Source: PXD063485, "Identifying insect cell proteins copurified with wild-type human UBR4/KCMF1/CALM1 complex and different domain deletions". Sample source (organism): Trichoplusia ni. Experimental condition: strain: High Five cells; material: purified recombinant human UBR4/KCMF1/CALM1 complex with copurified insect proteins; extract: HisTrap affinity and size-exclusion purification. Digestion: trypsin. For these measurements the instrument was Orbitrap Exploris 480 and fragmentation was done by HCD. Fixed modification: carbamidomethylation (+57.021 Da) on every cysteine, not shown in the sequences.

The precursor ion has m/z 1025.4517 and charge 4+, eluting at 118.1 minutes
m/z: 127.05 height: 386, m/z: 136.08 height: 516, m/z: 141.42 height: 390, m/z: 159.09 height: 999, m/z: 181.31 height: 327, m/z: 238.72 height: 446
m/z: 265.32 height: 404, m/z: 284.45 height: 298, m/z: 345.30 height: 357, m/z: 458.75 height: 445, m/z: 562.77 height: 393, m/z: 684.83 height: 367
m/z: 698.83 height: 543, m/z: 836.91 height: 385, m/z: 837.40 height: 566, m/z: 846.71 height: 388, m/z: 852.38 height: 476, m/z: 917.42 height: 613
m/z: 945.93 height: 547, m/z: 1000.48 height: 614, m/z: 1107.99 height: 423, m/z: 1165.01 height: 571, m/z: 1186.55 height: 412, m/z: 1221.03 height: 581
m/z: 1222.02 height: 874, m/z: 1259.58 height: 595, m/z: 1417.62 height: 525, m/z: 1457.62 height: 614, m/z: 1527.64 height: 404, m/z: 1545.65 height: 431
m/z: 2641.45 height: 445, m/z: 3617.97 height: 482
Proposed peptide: DEFIRQINNEHYLCGYCNNLEDDWEDMLDHLK
Match confidence: 60%
Fragment matches:
159.09  immonium W
1000.48  y8
1221.03  b19++
698.83  b11++
136.08  immonium Y
1545.65  y12
1186.55  y9
1527.64  y12-H2O
836.91  b13++